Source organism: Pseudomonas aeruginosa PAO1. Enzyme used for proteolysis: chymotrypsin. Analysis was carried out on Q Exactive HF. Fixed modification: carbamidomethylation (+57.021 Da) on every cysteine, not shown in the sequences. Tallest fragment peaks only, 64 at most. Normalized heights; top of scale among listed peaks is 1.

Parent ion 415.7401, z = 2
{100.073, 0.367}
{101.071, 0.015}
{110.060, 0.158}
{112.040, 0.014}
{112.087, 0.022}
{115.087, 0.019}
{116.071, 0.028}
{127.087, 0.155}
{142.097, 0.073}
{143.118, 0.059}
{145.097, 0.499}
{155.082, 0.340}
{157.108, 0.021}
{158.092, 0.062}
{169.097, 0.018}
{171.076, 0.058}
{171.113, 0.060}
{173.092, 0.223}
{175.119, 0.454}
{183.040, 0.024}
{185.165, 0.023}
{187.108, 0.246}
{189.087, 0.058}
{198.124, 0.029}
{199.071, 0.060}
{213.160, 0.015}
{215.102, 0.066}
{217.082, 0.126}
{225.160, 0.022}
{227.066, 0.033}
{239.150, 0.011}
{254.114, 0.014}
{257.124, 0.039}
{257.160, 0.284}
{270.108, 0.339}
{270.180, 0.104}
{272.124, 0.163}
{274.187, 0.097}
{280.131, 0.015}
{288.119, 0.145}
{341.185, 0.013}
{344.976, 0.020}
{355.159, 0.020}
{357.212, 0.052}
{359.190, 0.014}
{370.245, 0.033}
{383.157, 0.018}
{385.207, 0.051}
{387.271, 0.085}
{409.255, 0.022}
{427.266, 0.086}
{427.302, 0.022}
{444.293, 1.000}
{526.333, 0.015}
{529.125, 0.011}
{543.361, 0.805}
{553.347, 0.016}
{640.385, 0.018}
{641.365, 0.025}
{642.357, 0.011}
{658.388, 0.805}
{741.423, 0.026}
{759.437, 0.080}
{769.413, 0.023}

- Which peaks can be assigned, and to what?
  m/z 175.119: y(1)
m/z 274.187: y(2)
m/z 387.271: y(3)
m/z 444.293: y(4)
m/z 543.361: y(5)
m/z 658.388: y(6)
m/z 759.437: y(7)
m/z 173.092: b(2)
m/z 288.119: b(3)
m/z 157.108: y(1)-H2O
m/z 158.092: y(1)-NH3
m/z 257.160: y(2)-NH3
m/z 370.245: y(3)-NH3
m/z 427.266: y(4)-NH3
m/z 526.333: y(5)-NH3
m/z 641.365: y(6)-NH3
m/z 741.423: y(7)-H2O
m/z 155.082: b(2)-H2O
m/z 270.108: b(3)-H2O
m/z 145.097: a(2)
m/z 143.118: int GI-CO
m/z 171.113: int GI
m/z 185.165: int IV-CO
m/z 187.108: int DV-CO
m/z 189.087: int TD-CO
m/z 199.071: int TD-H2O
m/z 213.160: int IV
m/z 215.102: int DV
m/z 217.082: int TD
m/z 270.180: int VGI
m/z 272.124: int DVG
m/z 385.207: int DVGI
m/z 112.087: immonium R-NH3

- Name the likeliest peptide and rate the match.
  ATDVGIVR - 99%

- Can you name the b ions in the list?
  b2 and b3.

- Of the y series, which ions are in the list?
  y1, y2, y3, y4, y5, y6 and y7.

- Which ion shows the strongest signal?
  The identity of the m/z 444.293 peak is y(4): the last 4 residues (GIVR), charge 1+.

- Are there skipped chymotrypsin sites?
  Zero.